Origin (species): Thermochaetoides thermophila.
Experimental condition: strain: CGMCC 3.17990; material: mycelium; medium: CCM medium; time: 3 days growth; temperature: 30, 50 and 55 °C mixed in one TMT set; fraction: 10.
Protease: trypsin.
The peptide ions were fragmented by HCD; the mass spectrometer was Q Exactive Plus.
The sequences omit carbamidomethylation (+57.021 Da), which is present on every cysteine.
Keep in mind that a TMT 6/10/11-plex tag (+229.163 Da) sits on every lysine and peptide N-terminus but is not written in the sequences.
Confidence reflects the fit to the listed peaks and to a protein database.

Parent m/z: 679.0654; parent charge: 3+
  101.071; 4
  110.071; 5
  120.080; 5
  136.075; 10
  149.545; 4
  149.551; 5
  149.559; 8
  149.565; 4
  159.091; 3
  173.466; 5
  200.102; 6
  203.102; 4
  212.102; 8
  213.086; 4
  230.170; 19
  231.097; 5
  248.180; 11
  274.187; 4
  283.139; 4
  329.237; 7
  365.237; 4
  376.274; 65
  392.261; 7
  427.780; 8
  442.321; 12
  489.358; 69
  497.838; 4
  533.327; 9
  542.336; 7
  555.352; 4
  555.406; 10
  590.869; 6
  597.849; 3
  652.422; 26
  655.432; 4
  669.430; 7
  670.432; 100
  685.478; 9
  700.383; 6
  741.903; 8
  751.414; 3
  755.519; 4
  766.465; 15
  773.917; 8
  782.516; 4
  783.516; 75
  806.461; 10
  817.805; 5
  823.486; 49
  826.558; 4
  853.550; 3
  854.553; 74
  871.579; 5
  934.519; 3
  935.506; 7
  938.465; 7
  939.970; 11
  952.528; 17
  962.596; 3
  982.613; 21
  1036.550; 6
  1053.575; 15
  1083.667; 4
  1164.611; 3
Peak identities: 376.27: y1 | 489.36: y2 | 652.42: y3 | 766.47: y4 | 823.49: y5 | 952.53: y6 | 1053.58: y7 | 329.24: b1 | 442.32: b2 | 555.41: b3 | 670.43: b4 | 783.52: b5 | 854.55: b6 | 982.61: b7 | 1083.67: b8 | 806.46: y5-NH3 | 934.52: y6-H2O | 935.51: y6-NH3 | 1036.55: y7-NH3 | 1164.61: y8-NH3 | 755.52: a5 | 826.56: a6 | 200.10: internal-AQ | 203.10: internal-TE-CO | 213.09: internal-TE-H2O | 231.10: internal-TE | 101.07: imm Q | 136.08: imm Y | 230.17: whole tag
Hits: {"VILDLAQTEGNYLK": "99%"}
Molecular formula: C87[13C]8H157N19[15N]2O27; Theoretical neutral mass: 2034.1767 Da; Explained intensity: 77%; Source protein: SEC7 domain-containing protein (CTHT_0032010, G0S4X5); Protein positions: 973-986; Protein's organism: Chaetomium thermophilum; Observed mass: 2034.174 Da; Order not shown by the fragments: none